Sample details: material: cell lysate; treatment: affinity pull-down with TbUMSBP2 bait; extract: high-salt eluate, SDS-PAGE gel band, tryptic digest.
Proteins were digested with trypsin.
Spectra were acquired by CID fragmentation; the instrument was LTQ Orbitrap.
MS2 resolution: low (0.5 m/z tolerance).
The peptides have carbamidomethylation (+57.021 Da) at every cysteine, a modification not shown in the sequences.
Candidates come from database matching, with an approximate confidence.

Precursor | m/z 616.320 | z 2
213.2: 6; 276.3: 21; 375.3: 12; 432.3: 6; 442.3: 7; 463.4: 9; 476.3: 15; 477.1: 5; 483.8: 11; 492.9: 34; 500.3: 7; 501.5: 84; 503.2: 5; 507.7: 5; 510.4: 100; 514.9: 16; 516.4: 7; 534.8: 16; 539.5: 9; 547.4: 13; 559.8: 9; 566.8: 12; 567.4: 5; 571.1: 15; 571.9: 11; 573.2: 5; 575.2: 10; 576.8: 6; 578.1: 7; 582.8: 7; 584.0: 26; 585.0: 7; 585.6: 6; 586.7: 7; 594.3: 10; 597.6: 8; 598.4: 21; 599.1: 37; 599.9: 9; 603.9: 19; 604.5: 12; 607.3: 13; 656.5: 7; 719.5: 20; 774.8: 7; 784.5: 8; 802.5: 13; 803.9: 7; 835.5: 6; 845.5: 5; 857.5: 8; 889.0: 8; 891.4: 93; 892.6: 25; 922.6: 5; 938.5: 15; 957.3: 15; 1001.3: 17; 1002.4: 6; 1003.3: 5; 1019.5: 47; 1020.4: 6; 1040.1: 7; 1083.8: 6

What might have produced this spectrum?
LVQGDDGATVTR [almost certain]

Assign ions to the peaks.
213.2: b2, 276.3: y2, 375.3: y3, 476.3: y4, 501.5: y10-H2O 2+, 510.4: y10 2+, 547.4: y5, 559.8: y11 2+, 604.5: y6, 607.3: p-H2O 2+, 719.5: y7, 857.5: b9, 891.4: y9, 892.6: y9 isotope, 938.5: b10-H2O, 1019.5: y10, 1020.4: y10 isotope